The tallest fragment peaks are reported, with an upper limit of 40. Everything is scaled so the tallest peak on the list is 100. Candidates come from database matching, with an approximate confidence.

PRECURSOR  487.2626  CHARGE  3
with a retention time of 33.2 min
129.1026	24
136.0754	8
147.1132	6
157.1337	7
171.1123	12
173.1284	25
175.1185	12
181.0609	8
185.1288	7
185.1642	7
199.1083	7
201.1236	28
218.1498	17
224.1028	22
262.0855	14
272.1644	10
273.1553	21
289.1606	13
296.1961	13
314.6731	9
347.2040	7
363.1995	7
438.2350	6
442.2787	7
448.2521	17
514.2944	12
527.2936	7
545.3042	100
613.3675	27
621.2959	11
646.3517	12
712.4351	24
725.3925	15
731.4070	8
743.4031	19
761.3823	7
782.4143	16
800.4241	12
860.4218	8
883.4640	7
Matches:
- LSLASSTGPTPTTAR	0.99
PTMs: none | Formula: C61H106N18O23 | Theoretical neutral mass: 1458.7678 Da | Cleavages seen: 8 of 14 | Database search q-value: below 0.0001 | Species: Sordaria macrospora | Measured neutral mass: 1458.766 Da | Order not fixed by the main ion series: L1-S2, L3-T7, T13-A14
Assigned peaks:
y5 545.3042
b2 201.1236
a2 173.1284
y5(2+) 273.1553
y7 743.4031
y4 448.2521
y8-H2O 782.4143
y7-H2O 725.3925
b3-H2O 296.1961
int PT-CO 171.1123
y8 800.4241
y1 175.1185
y6 646.3517
y6-H2O(2+) 314.6731
y7-H2O(2+) 363.1995
y3 347.2040
y9-H2O 883.4640
y5-H2O 527.2936
int PT 199.1083
int LA 185.1288
int LA-CO 157.1337

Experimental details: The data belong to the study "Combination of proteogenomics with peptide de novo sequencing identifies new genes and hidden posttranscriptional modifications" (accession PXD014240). The sample material stems from Sordaria macrospora. Recorded for this sample: strain: R19027 (wild type); genotype: wild type; genome: PRJNA391581; material: mycelium; time: 7 days; medium: BMM liquid medium; method: trypsin digestion, pH 8. The proteins were cleaved with trypsin.